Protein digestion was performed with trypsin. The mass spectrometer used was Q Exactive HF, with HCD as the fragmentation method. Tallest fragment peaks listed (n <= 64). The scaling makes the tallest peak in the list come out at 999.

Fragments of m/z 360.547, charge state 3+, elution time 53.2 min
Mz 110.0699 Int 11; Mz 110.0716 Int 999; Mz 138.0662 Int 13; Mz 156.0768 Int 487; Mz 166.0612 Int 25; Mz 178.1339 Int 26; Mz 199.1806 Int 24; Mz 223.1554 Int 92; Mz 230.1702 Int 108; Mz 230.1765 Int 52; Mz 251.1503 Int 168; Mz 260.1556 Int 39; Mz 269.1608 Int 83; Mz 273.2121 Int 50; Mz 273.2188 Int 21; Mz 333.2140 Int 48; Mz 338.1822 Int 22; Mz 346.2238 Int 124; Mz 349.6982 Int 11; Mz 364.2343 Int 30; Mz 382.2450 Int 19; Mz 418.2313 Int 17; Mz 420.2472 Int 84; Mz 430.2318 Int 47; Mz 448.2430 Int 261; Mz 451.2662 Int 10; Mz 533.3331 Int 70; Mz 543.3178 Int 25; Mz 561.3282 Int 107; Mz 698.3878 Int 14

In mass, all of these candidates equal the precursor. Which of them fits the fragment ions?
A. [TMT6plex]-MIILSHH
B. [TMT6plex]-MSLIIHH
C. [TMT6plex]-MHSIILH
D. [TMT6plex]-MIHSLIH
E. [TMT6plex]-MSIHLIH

E = [TMT6plex]-MSIHLIH.

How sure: 99%
What each peak is: 110.0716 -> imm(H) | 138.0662 -> y1-18 | 156.0768 -> y1 | 230.1702 -> whole tag | 251.1503 -> y2-18 | 260.1556 -> y4^2+ | 269.1608 -> y2 | 333.2140 -> a1 | 338.1822 -> SIH internal | 349.6982 -> b4^2+ | 364.2343 -> y3-18 | 382.2450 -> y3 | 420.2472 -> a2 | 430.2318 -> b2-18 | 448.2430 -> b2 | 451.2662 -> SIHL internal | 533.3331 -> a3 | 543.3178 -> b3-18 | 561.3282 -> b3 | 698.3878 -> b4